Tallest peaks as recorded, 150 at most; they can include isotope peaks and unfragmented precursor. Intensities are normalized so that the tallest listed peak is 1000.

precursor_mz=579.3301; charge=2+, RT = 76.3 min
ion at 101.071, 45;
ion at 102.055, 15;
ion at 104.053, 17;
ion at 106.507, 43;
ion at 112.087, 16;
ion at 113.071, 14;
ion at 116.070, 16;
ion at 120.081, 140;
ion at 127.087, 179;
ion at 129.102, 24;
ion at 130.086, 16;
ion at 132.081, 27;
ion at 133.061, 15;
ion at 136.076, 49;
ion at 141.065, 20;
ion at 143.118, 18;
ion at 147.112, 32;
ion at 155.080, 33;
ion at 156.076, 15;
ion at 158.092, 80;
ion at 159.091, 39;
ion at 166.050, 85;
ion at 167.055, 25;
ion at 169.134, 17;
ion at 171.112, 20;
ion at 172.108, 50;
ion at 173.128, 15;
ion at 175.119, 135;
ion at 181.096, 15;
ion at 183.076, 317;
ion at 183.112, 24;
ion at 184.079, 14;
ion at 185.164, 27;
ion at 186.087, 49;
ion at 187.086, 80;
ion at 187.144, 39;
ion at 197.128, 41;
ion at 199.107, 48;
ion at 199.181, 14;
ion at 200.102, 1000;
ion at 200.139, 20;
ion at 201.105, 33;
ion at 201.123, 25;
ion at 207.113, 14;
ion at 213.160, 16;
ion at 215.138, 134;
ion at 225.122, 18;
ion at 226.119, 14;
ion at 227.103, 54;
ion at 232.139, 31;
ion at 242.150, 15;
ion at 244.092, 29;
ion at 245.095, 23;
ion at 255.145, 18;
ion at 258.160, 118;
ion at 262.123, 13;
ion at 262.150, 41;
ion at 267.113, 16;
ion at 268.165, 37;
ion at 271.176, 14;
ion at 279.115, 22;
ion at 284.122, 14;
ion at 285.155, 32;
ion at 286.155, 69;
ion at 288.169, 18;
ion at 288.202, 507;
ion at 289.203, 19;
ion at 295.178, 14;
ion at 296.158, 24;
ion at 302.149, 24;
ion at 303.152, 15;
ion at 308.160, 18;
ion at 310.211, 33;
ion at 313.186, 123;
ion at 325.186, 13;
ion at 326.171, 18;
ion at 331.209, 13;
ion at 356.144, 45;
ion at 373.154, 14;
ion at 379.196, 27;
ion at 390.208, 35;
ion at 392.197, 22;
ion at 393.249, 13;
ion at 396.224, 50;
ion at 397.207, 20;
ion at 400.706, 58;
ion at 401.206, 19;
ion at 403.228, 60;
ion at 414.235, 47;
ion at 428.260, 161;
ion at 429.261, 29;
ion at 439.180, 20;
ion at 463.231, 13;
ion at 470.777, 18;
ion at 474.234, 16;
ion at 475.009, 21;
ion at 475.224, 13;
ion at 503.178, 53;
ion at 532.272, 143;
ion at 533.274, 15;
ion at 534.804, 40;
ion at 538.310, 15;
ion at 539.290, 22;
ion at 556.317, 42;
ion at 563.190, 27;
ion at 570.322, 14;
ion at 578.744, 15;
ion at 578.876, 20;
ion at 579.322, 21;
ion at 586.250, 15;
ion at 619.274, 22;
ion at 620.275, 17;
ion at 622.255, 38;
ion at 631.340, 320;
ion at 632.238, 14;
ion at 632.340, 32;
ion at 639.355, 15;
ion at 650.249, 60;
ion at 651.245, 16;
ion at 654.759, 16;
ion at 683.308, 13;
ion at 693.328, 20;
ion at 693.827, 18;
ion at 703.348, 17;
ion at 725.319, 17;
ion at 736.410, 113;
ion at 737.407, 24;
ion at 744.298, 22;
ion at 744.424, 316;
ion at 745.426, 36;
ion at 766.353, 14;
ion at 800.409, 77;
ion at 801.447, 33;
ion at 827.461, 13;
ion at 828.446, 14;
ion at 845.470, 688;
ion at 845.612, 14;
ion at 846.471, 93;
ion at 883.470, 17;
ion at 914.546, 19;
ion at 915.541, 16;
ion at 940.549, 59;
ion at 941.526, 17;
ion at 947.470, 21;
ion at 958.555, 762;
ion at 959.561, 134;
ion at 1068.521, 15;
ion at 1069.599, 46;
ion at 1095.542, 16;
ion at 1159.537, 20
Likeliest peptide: AQLTLVEDLR (prob. 99%)
Chemical formula: C50H88N14O17
Error: +0.4 ppm
Intensity explained: 63%
Bond coverage: 8 of 9
Organism: Marchantia polymorpha
Neutral mass: 1156.646 Da
Stretches of unproven order: A1-Q2
Interpreted peaks: y1 at 175.119; y2 at 288.202; y3 at 403.228; y4 at 532.272; y5 at 631.340; y6 at 744.424; y7 at 845.470; y8 at 958.555; b2 at 200.102; b3 at 313.186; b4 at 414.235; y1-NH3 at 158.092; y2-NH3 at 271.176; y7-H2O at 827.461; y7-NH3 at 828.446; y8-H2O at 940.549; y8-NH3 at 941.526; y8-H2O²⁺ at 470.777; y9-H2O²⁺ at 534.804; b2-NH3 at 183.076; b3-H2O at 295.178; b3-NH3 at 296.158; b4-H2O at 396.224; b4-NH3 at 397.207; a2 at 172.108; p-H2O²⁺ at 570.322; int(LV-CO) at 185.164; int(LT-CO) at 187.144; int(LT-H2O) at 197.128; int(LV) at 213.160; int(LT) at 215.138; int(QL) at 242.150; Q immonium at 101.071; E immonium at 102.055; R-NH3 immonium at 112.087; b2-NH3 M+1 at 184.079; b2 M+1 at 201.105; y2 M+1 at 289.203; y4 M+1 at 533.274; y5 M+1 at 632.340; y6 M+1 at 745.426; y7 M+1 at 846.471; y8 M+1 at 959.561

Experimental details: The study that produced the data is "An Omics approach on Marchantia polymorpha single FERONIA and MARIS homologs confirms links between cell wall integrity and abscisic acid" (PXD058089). Derived from Marchantia polymorpha. Digestion enzyme: trypsin. MS2 spectra: HCD, acquired on Q Exactive Plus.